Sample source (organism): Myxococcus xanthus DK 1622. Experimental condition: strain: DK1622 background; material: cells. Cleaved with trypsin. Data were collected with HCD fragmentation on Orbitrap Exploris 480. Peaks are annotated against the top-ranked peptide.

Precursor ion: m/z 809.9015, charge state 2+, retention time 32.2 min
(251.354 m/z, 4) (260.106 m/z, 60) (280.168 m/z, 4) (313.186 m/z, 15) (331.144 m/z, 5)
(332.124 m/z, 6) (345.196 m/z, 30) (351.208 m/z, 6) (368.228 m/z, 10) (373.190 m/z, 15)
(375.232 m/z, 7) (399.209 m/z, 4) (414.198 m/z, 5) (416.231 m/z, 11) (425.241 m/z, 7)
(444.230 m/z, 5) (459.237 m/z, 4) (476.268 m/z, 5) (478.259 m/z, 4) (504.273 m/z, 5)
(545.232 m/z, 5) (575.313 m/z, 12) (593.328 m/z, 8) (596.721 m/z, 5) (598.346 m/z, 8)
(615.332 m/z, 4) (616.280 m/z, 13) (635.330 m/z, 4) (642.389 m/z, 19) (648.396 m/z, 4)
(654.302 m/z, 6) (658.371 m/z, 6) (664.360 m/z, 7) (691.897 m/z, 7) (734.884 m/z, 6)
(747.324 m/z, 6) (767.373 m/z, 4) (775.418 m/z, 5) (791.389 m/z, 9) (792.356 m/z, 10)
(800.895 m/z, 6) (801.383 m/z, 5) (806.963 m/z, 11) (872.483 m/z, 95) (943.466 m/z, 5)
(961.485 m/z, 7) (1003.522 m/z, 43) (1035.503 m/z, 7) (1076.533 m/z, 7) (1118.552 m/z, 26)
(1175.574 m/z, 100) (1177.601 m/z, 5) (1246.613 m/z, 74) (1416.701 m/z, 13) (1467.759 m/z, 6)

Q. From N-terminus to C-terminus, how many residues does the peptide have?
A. Residue count: 16.

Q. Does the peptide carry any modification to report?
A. No, nothing to report.

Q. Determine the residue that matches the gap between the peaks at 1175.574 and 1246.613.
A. The distance between the peaks is 71.039, which fits the residue mass of alanine (A), 71.037.

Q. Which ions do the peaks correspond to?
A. 375.232 y3 | 504.273 y4 | 575.313 y5 | 775.418 y7 | 872.483 y8 | 1003.522 y9 | 1118.552 y10 | 1175.574 y11 | 1246.613 y12 | 1416.701 y14 | 260.106 b3 | 373.190 b4 | 444.230 b5 | 616.280 b7 | 747.324 b8 | 345.196 a4 | 416.231 a5 | 800.895 precursor-H2O^2 | 801.383 precursor-NH3^2 | 313.186 AGLA internal

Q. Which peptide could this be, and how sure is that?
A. {"MAGLAGDMPSLAELSR": "very strong"}

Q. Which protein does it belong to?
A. Sigma-54 dependent DNA-binding reponse regulator Nla28 (nla28, Q1DD46), residues 393 to 408.

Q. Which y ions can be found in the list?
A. y3, y4, y5, y7, y8, y9, y10, y11, y12 and y14.

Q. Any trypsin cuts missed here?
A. There are none.